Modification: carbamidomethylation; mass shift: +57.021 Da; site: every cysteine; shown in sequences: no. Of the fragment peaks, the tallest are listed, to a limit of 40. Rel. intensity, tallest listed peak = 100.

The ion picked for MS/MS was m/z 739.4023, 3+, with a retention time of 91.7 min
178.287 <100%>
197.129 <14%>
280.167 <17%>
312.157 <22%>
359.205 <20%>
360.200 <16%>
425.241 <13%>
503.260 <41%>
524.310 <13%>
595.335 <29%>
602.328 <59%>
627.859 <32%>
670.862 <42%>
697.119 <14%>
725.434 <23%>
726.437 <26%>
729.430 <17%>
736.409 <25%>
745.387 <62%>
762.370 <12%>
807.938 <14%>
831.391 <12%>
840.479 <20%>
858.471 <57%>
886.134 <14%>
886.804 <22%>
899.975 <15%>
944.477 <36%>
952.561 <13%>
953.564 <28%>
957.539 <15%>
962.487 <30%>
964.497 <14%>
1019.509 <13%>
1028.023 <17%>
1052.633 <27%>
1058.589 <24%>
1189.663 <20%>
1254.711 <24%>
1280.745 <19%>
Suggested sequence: IFTEDGVSIPVTVIE[+14.0157]VE[+14.0157]ANR
Reliability: tentative, 40%
Observed mass: 2215.185 Da
Interpreted peaks: int PV (197.129), y3 (360.200), y4 (503.260), y5 (602.328), y11^2+ (627.859), y6 (745.387), b7 (762.370), b8-H2O (831.391), y7 (858.471), b9-H2O (944.477), y8 (957.539), b9 (962.487), y9 (1058.589), y11 (1254.711)

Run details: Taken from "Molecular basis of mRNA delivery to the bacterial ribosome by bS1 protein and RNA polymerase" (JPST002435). Species of origin: Escherichia coli. The study examines how the 30S ribosomal subunit is recruited to mRNAs by ribosomal protein bS1 and RNA polymerase, combining cryo-EM, single-molecule fluorescence and whole-cell cross-linking mass spectrometry. These runs are peptide size-exclusion fractions of one cross-linked E. coli sample enriched by RNA polymerase (RpoB) pull-down, each injected once or twice. Experimental condition: fraction: peptide SEC fraction 7. Proteolysis was carried out with trypsin. The peptide ions were fragmented by HCD; the mass spectrometer was Orbitrap Fusion Lumos.